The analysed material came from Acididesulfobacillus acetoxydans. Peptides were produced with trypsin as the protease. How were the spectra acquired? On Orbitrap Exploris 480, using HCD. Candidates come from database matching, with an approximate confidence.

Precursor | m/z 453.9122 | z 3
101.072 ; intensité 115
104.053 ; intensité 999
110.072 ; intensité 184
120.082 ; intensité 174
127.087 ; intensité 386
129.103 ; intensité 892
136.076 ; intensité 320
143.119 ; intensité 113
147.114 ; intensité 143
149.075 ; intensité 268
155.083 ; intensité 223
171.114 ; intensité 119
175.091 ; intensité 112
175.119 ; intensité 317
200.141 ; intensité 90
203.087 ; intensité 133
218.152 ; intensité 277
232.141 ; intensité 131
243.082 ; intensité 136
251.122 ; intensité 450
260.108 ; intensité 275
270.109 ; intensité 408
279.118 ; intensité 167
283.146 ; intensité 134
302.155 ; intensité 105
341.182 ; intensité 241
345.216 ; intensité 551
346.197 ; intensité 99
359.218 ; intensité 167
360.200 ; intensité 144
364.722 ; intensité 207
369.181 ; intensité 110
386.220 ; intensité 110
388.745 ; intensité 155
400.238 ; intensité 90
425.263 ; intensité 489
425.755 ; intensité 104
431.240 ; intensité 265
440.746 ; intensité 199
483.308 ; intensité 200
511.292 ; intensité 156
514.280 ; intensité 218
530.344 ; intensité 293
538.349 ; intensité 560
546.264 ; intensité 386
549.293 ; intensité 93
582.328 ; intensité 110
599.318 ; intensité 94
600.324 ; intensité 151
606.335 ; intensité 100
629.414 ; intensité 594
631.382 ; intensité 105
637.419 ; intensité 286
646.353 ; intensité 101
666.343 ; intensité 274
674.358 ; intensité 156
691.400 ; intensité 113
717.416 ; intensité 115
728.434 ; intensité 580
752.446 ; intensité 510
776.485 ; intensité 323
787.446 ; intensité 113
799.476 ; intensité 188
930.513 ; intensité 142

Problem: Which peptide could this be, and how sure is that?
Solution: MQVAMAPGKLDAK
How sure: firm, 99%

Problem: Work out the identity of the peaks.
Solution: 147.114 = y1+ +K, 218.152 = y2+ +A, 631.382 = y6+, 728.434 = y7+ +P, 364.722 = y7++, 799.476 = y8+ +A, 400.238 = y8++, 930.513 = y9+ +M, 260.108 = b2+ +MQ, 514.280 = b10++, 129.103 = y1-H2O+, 200.141 = y2-H2O+, 606.335 = y12-NH3++, 243.082 = b2-NH3+, 302.155 = VAM internal, 511.292 = PGKLD internal, 582.328 = PGKLDA internal, 101.072 = Q immonium, 104.053 = M immonium
Another precursor seems to contribute: LVRNPHYFLKDAQGR/4 at m/z 454.25, with 175.119 = y1+, 232.141 = y2+, 360.200 = y3+, 431.240 = y4+, 483.308 = b4+, 546.264 = y5+, 674.358 = y6+, 717.416 = b6+, 787.446 = y7+